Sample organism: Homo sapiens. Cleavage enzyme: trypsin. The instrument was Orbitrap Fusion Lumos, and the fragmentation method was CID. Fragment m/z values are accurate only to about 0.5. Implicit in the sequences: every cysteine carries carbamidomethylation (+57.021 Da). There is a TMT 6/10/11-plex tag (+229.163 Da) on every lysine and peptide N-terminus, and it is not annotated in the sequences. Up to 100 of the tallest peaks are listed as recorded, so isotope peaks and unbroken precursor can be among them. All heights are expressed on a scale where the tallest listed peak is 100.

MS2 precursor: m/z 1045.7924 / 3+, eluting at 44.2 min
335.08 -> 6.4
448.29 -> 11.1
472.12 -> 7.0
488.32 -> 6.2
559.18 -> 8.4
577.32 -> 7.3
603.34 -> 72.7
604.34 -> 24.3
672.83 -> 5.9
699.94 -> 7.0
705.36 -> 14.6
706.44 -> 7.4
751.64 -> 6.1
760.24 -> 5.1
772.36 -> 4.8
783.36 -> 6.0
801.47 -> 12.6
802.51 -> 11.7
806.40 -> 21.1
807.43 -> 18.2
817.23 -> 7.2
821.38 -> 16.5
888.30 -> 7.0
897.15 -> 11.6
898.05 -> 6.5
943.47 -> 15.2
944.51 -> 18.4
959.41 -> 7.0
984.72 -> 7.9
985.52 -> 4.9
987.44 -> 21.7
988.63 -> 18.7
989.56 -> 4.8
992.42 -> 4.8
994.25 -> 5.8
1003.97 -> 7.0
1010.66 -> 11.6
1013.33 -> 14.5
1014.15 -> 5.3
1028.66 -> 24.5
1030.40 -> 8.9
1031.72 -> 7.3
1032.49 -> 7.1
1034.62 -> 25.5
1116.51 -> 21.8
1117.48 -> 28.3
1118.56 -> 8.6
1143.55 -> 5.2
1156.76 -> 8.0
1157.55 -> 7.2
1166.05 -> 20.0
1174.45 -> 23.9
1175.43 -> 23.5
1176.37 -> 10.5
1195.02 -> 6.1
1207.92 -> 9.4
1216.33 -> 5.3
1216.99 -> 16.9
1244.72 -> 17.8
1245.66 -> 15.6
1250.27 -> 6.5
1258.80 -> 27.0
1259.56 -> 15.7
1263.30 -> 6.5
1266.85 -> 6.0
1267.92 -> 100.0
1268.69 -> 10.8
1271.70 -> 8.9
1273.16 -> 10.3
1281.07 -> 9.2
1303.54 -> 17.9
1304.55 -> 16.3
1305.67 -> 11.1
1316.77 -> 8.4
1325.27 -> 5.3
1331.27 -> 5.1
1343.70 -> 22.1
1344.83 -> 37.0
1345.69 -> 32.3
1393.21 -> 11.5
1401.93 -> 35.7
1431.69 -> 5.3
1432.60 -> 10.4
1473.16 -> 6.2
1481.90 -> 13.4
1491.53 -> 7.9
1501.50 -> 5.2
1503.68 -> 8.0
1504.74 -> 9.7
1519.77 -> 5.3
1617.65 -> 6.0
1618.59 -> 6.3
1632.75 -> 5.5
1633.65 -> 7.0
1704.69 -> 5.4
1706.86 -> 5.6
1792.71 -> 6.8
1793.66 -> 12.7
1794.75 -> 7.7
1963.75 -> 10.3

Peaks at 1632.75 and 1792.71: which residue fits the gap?
Spacing 159.96 -> cysteine (C) with carbamidomethylation, residue mass 160.03.

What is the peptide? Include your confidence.
EEDPTWEQVCNSQEGSSHTQEICR
P(correct): 0.99

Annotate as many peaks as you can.
335.08 (y2) | 448.29 (y3) | 488.32 (b2) | 577.32 (y4) | 603.34 (b3) | 604.34 (b3 iso1) | 705.36 (y5) | 706.44 (y5 iso1) | 783.36 (b5-18) | 801.47 (b5) | 806.40 (y6) | 897.15 (y15(2+)) | 943.47 (y7) | 987.44 (b6) | 1010.66 (y17(2+)) | 1030.40 (y8) | 1116.51 (b7) | 1117.48 (y9) | 1118.56 (y9 iso1) | 1174.45 (y10) | 1303.54 (y11) | 1304.55 (y11 iso1) | 1343.70 (b9) | 1344.83 (b21(2+)) | 1431.69 (y12) | 1503.68 (b10) | 1617.65 (b11) | 1618.59 (b11 iso1) | 1632.75 (y14) | 1704.69 (b12) | 1792.71 (y15)